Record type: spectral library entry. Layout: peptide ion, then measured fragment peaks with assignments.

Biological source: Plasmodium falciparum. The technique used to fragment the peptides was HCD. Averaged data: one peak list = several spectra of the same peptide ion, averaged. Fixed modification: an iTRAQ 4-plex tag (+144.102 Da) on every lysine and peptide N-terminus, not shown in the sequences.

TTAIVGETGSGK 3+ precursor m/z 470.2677
110.072 | 128
129.103 | 59 int(VG-CO)
130.050 | 29
136.076 | 153
141.066 | 47 int(TG-H2O)
145.061 | 33 int(GS)
145.109 | 150 cleaved tag
145.114 | 25
157.098 | 42 int(VG)
158.093 | 49
159.077 | 129 int(TG)
170.046 | 57
175.120 | 113
185.093 | 35
187.072 | 175 int(GE)
195.077 | 37
209.133 | 23 y3-H2O++
213.088 | 69
218.139 | 34 y3++
218.162 | 24 a1
228.184 | 48
237.645 | 93 y4-H2O++
242.115 | 26
246.158 | 59 b1
252.099 | 40
270.110 | 93 int(GET-H2O)
286.141 | 25 int(VGE)
288.121 | 34 int(GET)
288.169 | 80 y5-H2O++
291.216 | 323 y1
301.201 | 26
315.702 | 26
334.680 | 25
343.685 | 24
347.207 | 75 b2
348.238 | 492 y2
372.238 | 31
374.218 | 189
381.201 | 31 y7-H2O++
388.270 | 33
390.249 | 88 a3
400.233 | 74 b3-H2O
405.260 | 31
416.242 | 55
417.260 | 30 y3-H2O
418.244 | 999 b3
433.267 | 25
435.271 | 393 y3
457.254 | 25
474.283 | 86 y4-H2O
490.290 | 30
492.293 | 560 y4
503.334 | 174 a4
529.325 | 58
531.329 | 818 b4
575.331 | 58 y5-H2O
593.341 | 219 y5
630.398 | 183 b5
687.420 | 153 b6
704.373 | 28 y6-H2O
743.385 | 29
761.396 | 86 y7-H2O
779.406 | 66 y7
816.464 | 64 b7
Probability correct: 0.99